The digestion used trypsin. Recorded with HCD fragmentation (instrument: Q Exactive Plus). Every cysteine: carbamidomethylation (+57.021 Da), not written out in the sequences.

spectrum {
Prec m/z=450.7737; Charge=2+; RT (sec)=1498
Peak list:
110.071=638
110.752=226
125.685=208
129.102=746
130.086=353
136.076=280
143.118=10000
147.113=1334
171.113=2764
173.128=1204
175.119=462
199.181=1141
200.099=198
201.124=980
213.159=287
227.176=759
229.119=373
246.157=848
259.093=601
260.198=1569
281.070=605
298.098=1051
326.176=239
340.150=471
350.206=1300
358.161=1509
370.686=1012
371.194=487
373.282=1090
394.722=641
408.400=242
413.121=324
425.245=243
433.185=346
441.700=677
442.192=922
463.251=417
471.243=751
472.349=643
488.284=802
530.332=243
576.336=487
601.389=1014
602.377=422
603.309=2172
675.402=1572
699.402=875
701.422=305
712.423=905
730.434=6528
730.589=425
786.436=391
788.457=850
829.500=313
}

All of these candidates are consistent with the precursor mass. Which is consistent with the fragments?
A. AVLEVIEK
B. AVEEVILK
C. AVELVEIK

B fits best. In terms of matched b and y ions, the counts are 4 for A, 8 for B and 6 for C.

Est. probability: 99%
Marked peaks:
- y1 +K, 147.113
- y2 +L, 260.198
- y3 +I, 373.282
- y4 +V, 472.349
- y5 +E, 601.389
- y6 +E, 730.434
- y7 +V, 829.500
- b2 +AV, 171.113
- y1-18, 129.102
- y1-17, 130.086
- y6-18, 712.423
- a2, 143.118
- int(IL-28), 199.181
- int(VE-28), 201.124
- int(VI), 213.159
- int(IL), 227.176
- int(VE), 229.119
- int(EE), 259.093
- int(VEE-18), 340.150
- int(VEE), 358.161
- int(EEVI), 471.243